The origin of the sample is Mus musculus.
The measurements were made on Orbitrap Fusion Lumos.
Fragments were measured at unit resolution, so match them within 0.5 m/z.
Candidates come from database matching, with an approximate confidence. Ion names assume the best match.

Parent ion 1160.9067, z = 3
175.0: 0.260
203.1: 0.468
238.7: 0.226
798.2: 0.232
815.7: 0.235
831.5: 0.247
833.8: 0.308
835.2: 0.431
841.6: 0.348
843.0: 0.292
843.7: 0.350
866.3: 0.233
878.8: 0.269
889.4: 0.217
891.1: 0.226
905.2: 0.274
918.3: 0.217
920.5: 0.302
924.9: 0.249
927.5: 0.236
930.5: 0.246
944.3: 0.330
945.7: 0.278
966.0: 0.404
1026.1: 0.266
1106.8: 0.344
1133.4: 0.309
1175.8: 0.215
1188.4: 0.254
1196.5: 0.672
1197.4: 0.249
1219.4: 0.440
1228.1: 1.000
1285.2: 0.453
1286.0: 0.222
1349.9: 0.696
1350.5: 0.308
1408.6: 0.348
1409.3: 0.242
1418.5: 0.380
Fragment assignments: -
Ranked matches: none found
Neutral mass: 3479.698 Da